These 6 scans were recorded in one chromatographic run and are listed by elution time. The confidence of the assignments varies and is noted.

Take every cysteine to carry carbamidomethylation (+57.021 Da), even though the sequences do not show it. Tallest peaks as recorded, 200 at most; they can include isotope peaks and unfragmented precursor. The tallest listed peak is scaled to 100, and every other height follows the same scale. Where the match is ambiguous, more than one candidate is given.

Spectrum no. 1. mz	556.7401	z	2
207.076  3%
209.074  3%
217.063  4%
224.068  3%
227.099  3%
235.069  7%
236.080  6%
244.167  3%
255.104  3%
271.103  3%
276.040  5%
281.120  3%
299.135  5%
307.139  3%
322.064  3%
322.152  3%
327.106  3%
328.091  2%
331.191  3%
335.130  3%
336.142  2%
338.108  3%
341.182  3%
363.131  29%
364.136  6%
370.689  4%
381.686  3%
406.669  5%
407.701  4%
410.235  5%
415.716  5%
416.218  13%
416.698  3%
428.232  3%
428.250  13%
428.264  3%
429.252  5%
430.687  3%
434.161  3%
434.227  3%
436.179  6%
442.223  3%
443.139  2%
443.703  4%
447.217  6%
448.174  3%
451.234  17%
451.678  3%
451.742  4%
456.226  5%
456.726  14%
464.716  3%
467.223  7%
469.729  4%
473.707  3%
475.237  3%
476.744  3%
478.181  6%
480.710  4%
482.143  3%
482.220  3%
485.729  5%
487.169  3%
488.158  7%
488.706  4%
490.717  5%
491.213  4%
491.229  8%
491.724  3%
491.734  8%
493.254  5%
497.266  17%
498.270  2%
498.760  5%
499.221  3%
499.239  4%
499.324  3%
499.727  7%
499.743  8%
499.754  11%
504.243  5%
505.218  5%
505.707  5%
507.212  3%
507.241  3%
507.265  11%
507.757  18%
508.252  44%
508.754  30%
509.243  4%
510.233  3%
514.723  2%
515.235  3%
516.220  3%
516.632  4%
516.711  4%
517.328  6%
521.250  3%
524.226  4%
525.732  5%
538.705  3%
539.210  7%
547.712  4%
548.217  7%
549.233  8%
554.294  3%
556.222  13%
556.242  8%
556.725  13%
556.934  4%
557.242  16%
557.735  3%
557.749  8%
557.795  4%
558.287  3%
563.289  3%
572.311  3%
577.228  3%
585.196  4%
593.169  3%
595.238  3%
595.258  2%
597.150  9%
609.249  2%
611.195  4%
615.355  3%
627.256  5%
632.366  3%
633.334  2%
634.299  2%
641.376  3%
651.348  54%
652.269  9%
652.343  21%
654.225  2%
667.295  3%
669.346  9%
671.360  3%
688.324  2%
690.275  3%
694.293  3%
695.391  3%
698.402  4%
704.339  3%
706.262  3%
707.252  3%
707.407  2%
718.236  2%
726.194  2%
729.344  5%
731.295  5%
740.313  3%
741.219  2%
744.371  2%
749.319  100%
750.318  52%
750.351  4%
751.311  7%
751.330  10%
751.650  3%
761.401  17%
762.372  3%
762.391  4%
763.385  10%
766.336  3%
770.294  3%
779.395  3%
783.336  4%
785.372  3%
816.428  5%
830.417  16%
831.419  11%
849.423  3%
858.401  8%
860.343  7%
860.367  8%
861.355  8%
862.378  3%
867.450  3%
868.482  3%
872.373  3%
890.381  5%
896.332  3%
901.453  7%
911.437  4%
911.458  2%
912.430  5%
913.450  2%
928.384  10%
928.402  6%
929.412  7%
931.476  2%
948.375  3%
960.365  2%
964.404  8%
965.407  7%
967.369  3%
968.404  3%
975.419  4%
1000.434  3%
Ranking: not identified

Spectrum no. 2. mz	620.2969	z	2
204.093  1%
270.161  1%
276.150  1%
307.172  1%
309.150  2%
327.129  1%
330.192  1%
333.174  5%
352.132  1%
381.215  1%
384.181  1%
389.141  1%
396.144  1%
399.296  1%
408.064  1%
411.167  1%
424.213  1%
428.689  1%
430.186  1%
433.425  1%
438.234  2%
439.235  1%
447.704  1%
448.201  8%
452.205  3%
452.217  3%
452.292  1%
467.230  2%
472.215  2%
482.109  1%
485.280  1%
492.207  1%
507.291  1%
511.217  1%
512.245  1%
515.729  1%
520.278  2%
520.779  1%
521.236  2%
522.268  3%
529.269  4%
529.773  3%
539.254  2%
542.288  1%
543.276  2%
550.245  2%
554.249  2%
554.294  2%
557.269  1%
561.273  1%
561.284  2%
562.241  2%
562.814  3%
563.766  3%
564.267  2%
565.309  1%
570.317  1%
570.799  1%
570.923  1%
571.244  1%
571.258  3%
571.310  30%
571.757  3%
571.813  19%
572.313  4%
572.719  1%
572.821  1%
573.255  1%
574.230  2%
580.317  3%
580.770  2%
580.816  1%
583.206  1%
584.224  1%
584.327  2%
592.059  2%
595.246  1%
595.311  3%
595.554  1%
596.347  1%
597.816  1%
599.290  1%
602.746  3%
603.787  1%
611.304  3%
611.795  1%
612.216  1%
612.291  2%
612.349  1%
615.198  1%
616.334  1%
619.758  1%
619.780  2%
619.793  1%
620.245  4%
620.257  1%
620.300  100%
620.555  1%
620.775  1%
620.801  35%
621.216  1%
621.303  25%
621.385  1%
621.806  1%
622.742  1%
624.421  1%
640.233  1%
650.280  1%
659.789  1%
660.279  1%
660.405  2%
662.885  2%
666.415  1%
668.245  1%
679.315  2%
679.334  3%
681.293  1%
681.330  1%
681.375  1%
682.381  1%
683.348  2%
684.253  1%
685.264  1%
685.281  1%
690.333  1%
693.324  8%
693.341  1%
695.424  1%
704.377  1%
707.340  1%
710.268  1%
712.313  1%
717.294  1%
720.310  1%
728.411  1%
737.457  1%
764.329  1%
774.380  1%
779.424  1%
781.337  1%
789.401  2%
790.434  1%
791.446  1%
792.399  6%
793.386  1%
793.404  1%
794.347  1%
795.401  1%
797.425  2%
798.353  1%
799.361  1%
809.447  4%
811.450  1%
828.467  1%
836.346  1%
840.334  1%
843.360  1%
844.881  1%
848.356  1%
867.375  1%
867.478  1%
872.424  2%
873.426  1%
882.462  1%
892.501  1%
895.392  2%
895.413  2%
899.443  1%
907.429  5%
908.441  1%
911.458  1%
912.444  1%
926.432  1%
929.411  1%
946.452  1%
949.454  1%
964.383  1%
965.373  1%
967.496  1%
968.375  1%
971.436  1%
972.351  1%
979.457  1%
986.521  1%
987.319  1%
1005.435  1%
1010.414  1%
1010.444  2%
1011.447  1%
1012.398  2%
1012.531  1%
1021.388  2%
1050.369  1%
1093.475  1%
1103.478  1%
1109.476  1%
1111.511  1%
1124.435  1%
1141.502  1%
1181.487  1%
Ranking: no confident match

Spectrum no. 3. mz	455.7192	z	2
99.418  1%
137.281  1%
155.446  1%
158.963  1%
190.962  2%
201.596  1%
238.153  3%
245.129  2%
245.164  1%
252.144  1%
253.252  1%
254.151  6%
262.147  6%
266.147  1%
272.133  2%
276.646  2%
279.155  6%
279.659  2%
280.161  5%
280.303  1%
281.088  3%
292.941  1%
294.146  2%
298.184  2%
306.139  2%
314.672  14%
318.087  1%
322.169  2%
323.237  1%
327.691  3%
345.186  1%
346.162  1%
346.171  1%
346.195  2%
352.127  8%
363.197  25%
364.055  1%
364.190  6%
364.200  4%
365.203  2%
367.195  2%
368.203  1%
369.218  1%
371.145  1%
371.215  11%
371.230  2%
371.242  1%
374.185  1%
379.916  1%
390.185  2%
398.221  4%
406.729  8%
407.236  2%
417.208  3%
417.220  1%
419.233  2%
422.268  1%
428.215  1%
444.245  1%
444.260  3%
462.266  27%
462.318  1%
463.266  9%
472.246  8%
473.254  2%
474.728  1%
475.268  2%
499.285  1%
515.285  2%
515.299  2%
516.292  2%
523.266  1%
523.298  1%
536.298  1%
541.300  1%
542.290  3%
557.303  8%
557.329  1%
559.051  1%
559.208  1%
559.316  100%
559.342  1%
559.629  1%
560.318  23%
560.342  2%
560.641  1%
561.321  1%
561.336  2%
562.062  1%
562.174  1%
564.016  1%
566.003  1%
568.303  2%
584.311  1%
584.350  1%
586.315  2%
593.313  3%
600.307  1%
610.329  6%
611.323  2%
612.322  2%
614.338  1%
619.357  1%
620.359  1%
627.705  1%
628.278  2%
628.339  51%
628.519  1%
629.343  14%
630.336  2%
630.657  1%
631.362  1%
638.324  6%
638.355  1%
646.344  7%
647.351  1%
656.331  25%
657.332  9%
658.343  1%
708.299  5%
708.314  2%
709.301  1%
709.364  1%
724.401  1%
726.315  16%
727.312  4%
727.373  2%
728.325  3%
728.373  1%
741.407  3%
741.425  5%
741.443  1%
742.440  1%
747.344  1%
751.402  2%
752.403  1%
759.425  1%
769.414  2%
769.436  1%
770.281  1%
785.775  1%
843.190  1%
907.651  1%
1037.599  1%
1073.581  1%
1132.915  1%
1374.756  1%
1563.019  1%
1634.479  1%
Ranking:
1. ALS[Phospho]PVTSR: 98%
Formula: C35H64N11O15P | Taxon: Homo sapiens
Fragment ions: b3-H3PO4 at 254.15, y2 at 262.15, internal-LS[Phospho] at 281.09, y6-H3PO4^2 at 314.67, y3-H2O at 345.19, y3-NH3 at 346.17, b3 at 352.13, y3 at 363.20, y3 isotope at 364.20, y3 2nd isotope at 365.20, y7-H3PO4^2 at 371.22, prec-H3PO4^2 at 406.73, y4-H2O at 444.26, y4 at 462.27, y4 isotope at 463.27, y5-H2O at 541.30, y5-NH3 at 542.29, y5 at 559.32, y5 isotope at 560.32, y5 2nd isotope at 561.32, y6-H3PO4 at 628.34, y6-H3PO4 isotope at 629.34, b7-H3PO4 at 638.36, y6-H2O at 708.30, y6-H2O isotope at 709.30, y6 at 726.32, y6 isotope at 727.31, y7-H3PO4 at 741.43

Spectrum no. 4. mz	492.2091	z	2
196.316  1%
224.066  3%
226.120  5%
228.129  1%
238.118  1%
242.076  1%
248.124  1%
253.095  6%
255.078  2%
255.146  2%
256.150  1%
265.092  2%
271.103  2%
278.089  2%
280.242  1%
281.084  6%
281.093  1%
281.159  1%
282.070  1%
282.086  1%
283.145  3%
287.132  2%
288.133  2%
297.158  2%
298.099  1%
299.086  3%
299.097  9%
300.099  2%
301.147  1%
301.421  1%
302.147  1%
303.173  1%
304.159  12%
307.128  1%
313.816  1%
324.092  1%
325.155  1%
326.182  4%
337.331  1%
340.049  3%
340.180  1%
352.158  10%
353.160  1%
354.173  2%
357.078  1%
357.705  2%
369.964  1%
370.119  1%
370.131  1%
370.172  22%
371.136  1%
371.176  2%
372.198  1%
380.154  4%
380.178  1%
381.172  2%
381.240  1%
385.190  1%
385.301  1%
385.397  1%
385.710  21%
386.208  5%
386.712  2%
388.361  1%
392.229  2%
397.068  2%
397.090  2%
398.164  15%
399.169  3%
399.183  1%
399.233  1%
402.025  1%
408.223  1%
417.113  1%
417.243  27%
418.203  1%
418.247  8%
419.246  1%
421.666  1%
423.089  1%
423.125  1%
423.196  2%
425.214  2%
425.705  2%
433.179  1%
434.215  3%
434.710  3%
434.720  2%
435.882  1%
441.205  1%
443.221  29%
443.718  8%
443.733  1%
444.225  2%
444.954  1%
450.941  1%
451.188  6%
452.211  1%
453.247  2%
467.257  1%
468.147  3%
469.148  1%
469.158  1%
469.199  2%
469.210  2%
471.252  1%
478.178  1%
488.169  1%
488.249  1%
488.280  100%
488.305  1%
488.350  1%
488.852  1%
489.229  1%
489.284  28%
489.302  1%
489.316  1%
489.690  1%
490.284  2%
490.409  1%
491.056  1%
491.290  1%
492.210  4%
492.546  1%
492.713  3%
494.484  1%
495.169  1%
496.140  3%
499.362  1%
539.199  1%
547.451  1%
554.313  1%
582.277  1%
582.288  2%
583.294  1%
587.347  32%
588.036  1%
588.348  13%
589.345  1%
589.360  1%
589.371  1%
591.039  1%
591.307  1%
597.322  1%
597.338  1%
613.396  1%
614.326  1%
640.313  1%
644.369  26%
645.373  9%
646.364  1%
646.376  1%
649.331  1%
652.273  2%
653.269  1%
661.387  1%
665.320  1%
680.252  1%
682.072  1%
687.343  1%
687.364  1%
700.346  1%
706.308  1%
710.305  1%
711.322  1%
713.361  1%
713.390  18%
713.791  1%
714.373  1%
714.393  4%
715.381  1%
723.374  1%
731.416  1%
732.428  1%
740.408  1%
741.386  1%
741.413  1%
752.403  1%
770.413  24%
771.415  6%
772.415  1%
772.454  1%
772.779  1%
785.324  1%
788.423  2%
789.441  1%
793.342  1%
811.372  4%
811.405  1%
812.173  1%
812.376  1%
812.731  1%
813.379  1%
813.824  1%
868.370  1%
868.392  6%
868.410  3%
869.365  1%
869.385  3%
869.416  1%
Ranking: unassigned

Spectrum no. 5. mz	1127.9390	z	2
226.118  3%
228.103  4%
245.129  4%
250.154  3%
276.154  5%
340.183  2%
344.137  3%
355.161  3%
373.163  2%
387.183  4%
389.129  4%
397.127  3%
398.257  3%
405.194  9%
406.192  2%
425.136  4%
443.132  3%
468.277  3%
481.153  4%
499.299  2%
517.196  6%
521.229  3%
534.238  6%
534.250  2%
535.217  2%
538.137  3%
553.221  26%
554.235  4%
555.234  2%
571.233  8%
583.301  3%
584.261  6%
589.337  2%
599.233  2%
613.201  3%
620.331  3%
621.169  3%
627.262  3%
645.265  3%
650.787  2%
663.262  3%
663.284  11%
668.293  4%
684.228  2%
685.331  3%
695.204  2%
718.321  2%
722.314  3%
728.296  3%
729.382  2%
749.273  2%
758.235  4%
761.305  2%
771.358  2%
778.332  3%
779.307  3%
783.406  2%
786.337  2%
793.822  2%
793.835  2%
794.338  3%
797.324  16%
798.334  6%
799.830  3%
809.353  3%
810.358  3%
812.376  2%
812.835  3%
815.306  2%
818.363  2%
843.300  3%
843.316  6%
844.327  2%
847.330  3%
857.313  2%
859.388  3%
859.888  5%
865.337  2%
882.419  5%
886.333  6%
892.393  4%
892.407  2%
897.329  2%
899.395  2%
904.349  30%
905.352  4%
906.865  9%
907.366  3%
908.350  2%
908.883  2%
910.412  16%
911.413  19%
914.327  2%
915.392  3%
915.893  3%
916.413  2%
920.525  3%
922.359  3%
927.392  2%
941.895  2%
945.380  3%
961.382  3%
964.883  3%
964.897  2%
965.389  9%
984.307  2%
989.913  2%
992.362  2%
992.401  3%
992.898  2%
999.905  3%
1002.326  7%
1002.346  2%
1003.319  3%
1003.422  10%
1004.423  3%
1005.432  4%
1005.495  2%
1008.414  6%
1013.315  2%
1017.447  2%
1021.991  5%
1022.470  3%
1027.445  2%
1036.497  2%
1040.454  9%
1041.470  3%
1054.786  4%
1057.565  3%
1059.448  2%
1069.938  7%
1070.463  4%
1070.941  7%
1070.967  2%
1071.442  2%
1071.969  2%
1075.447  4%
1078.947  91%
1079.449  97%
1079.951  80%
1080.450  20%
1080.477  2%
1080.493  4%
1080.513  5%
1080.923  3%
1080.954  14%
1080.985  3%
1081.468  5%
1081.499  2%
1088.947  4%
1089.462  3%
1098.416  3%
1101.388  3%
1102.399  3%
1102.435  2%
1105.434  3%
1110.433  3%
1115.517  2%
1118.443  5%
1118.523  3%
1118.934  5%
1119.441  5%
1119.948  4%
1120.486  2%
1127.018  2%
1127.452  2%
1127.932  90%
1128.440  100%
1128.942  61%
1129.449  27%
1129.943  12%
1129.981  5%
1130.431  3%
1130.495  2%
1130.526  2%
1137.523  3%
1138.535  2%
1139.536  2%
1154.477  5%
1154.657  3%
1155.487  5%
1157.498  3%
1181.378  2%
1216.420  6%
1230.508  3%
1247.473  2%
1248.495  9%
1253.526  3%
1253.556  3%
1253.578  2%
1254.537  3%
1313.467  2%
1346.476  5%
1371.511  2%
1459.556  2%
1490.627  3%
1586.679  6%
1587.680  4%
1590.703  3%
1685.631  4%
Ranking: unidentified

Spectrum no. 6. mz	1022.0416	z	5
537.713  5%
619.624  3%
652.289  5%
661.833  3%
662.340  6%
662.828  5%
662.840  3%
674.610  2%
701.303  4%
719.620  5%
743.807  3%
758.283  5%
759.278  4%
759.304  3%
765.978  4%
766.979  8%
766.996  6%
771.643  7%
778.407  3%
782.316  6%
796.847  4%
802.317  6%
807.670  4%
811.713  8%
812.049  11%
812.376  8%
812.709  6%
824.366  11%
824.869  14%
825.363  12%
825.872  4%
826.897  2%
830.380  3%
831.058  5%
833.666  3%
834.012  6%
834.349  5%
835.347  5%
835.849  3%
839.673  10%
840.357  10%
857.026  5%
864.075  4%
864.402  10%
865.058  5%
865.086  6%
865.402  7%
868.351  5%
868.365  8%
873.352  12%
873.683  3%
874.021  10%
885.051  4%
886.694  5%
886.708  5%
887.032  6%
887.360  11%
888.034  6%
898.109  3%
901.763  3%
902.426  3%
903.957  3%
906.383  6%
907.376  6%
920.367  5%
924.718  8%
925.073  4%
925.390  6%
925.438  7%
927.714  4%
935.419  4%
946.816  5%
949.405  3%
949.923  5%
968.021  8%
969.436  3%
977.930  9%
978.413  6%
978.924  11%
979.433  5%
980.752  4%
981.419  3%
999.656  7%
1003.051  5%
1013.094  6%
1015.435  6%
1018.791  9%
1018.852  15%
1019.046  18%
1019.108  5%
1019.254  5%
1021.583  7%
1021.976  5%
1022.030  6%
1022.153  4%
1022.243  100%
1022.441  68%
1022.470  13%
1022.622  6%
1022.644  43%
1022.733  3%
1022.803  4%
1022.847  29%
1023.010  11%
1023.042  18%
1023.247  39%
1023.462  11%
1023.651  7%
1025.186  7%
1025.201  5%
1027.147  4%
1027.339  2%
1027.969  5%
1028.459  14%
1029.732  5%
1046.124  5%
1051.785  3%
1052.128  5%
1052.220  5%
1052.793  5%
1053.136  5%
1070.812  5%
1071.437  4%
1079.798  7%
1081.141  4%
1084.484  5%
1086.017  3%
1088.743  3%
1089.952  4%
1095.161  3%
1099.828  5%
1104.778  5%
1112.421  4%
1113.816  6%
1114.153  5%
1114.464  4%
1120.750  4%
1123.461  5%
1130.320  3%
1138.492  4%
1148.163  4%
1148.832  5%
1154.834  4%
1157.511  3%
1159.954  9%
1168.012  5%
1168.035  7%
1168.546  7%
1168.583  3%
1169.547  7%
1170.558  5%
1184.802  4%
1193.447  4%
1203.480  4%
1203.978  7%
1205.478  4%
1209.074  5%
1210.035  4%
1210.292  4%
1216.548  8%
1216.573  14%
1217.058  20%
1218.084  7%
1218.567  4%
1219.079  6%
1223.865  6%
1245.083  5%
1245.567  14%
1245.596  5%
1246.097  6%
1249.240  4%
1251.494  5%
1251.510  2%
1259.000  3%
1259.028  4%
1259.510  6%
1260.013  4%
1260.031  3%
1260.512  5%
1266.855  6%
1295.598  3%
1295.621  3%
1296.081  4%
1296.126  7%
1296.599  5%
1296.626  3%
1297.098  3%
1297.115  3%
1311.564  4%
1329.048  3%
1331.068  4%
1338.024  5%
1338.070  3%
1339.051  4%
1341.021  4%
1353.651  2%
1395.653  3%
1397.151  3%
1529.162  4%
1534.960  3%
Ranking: unidentified

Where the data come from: The sample analysed here came from Homo sapiens. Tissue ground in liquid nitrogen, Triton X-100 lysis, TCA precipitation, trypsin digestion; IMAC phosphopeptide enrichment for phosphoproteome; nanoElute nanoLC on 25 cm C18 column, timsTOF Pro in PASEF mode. Proteolysis was carried out with trypsin.